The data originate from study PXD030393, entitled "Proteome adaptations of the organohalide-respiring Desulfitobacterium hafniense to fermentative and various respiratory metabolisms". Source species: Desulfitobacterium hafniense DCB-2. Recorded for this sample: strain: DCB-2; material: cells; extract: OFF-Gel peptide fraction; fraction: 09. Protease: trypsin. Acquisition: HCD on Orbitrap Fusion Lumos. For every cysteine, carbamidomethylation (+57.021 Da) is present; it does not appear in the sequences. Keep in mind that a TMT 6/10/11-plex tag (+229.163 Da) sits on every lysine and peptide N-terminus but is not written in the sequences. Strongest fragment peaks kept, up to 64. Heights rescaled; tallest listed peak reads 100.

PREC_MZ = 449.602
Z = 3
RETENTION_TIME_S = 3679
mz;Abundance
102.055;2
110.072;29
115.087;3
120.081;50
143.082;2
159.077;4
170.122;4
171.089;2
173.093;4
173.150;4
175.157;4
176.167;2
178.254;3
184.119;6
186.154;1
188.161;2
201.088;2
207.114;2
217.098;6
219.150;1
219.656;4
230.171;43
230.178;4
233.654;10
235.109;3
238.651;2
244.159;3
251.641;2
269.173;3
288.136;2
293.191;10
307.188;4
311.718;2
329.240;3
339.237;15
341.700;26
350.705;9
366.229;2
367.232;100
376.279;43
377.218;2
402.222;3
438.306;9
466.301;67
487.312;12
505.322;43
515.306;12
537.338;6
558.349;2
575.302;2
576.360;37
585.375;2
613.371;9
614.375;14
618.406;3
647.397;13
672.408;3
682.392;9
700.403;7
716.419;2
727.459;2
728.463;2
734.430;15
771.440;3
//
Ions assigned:
102.06	imm(E)
110.07	imm(H)
115.09	int AA-CO
120.08	imm(F)
143.08	int AA
159.08	int SA
173.09	int AE-CO
184.12	b1 2+
201.09	int AE
207.11	int FS-CO
217.10	int FS-H2O
230.17	cleaved tag
233.65	b2 2+
235.11	int FS
244.16	y2-H2O 2+
307.19	b3 2+
339.24	a1
341.70	b4-H2O 2+
350.71	b4 2+
367.23	b1
376.28	y1
377.22	b5-H2O 2+
438.31	a2
466.30	b2
487.31	y2-H2O
505.32	y2
558.35	y3-H2O
576.36	y3
585.38	a3
613.37	b3
647.40	y4
672.41	a4
682.39	b4-H2O
700.40	b4
716.42	y5-H2O
734.43	y5
771.44	b5
Sequences that fit: {"HVFSAAEK": "confident"}
Mods: only the fixed ones | Chemical formula: C56[13C]8H101N13[15N]2O16 | Calculated monoisotopic mass: 1345.7760 Da | Matched intensity: 86% | Bonds covered: 7 of 7 | Protein match: Transcriptional regulator, LysR family (Dhaf_4866, B8G0C5) | Species: Desulfitobacterium hafniense | Observed mass: 1345.784 Da | Residues the ladder does not order: none